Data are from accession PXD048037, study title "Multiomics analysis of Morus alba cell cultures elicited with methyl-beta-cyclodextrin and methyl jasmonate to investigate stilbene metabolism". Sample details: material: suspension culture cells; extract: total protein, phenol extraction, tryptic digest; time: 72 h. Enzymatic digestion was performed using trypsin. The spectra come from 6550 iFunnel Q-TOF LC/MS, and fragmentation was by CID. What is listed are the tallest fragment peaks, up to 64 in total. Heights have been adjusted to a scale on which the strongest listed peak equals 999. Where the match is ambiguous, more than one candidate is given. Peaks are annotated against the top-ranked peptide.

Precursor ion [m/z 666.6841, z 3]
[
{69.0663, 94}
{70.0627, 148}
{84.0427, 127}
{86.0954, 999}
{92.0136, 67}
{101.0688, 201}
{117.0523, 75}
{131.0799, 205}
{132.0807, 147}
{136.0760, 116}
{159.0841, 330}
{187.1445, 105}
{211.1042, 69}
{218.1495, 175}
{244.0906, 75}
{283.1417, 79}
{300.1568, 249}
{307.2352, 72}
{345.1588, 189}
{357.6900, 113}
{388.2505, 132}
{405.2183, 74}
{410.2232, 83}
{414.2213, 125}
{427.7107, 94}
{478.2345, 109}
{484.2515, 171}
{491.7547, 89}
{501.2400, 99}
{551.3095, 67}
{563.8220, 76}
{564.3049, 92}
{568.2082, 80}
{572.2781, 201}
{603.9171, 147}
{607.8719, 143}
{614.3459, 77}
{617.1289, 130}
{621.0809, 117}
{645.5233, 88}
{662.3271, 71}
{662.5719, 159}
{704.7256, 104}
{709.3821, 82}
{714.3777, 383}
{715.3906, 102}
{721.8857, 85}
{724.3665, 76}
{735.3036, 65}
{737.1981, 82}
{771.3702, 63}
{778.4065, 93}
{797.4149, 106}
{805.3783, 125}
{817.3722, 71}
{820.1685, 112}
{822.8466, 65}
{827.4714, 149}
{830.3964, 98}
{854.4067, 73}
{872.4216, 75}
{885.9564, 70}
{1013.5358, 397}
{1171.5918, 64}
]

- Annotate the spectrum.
  86.0954 imm(L/I)
1013.5358 y9+
714.3777 y6+
300.1568 IGE internal
131.0799 a2+
572.2781 b5+
345.1588 b3+
218.1495 y2+
827.4714 y7+
388.2505 y4+
84.0427 imm(E-H2O)
136.0760 imm(Y)
357.6900 y6++
614.3459 y11++
563.8220 y10++
872.4216 b9+
854.4067 b9-H2O+
551.3095 y5+
1171.5918 b12+
771.3702 b8+

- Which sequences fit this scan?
  SAWVQAGATIGELYYGIAK
ID confidence: high, 99%

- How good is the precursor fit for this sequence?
  Taking 666.6826 as the calculated m/z, the error equals +2.3 ppm.

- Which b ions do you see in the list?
  b3, b5, b8, b9 and b12.

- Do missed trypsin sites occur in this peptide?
  Missed sites: 0.